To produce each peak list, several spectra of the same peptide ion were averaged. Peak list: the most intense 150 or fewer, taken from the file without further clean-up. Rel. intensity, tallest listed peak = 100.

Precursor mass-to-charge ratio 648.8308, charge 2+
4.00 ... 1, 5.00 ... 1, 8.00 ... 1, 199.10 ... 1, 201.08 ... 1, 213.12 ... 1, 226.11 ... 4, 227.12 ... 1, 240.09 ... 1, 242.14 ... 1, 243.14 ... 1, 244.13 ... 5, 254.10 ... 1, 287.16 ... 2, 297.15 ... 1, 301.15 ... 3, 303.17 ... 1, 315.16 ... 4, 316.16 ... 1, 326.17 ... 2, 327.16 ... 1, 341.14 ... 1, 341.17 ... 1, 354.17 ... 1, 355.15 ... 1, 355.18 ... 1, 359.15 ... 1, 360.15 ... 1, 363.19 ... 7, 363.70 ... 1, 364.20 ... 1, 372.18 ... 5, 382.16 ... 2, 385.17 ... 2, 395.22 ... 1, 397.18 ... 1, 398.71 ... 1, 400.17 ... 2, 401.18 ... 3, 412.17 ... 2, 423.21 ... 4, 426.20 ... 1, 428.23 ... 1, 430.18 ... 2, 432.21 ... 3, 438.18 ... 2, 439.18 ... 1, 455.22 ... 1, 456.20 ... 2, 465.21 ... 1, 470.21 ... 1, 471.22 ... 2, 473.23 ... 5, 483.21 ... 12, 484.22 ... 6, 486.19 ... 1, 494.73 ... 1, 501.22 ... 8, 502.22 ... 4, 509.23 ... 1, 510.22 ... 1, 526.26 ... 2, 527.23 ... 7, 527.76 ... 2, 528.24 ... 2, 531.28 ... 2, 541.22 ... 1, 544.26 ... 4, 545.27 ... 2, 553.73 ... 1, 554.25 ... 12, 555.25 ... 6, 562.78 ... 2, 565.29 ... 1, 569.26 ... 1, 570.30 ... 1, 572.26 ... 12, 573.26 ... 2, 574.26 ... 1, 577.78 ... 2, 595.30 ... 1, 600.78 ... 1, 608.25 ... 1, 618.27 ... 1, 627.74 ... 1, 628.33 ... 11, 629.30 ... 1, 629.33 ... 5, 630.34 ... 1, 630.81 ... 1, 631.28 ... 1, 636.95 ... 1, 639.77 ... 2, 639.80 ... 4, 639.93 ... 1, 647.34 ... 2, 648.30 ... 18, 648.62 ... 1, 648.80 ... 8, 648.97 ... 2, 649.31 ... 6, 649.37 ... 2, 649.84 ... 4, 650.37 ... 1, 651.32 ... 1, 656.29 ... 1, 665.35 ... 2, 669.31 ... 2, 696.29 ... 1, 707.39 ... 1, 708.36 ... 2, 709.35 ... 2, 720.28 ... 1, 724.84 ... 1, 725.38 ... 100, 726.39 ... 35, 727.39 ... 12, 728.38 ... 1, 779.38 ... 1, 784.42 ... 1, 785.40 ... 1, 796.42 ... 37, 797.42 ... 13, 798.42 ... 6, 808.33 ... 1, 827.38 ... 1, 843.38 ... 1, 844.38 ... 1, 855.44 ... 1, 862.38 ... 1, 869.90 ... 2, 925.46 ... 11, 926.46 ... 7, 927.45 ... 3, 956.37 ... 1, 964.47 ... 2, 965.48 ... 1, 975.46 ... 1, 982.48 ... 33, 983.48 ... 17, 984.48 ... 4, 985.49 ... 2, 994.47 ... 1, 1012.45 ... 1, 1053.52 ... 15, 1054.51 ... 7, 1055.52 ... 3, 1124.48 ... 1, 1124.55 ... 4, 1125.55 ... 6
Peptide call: ATAAGEAPPVEQR
P(correct): 0.99
Close rivals: none
Chemical formula: C54H89N17O20
Order not fixed by the main ion series: A1-T2, Q12-R13
Assigned peaks: 201.08 [internal-EA] | 226.11 [b3-H2O] | 227.12 [b3-H2O iso1] | 244.13 [b3] | 287.16 [a4] | 297.15 [b4-H2O] | 301.15 [internal-TAAG] | 303.17 [y2] | 315.16 [b4] | 354.17 [b5-H2O] | 355.15 [internal-GEAP] | 363.19 [y6++] | 363.70 [y6++ iso1] | 364.20 [y6++ iso2] | 372.18 [b5] | 398.71 [y7++] | 423.21 [internal-PPVE] | 432.21 [y3] | 473.23 [a6] | 483.21 [b6-H2O] | 484.22 [b6-H2O iso1] | 501.22 [b6] | 502.22 [b6 iso1] | 531.28 [y4] | 544.26 [a7] | 545.27 [a7 iso1] | 554.25 [b7-H2O] | 555.25 [b7-H2O iso1] | 562.78 [y11++] | 572.26 [b7] | 573.26 [b7 iso1] | 628.33 [y5] | 629.33 [y5 iso1] | 630.34 [y5 iso2] | 639.80 [parent-H2O++] | 669.31 [b8] | 707.39 [y6-H2O] | 708.36 [y6-NH3] | 725.38 [y6] | 726.39 [y6 iso1] | 727.39 [y6 iso2] | 728.38 [y6 iso3] | 779.38 [y7-NH3] | 796.42 [y7] | 797.42 [y7 iso1] | 798.42 [y7 iso2] | 925.46 [y8] | 926.46 [y8 iso1] | 927.45 [y8 iso2] | 964.47 [y9-H2O] | 965.48 [y9-H2O iso1] | 982.48 [y9] | 983.48 [y9 iso1] | 984.48 [y9 iso2] | 985.49 [y9 iso3] | 994.47 [b11] | 1053.52 [y10] | 1054.51 [y10 iso1] | 1055.52 [y10 iso2] | 1124.55 [y11]

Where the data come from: The sample is from Zea mays. Fragmentation by CID.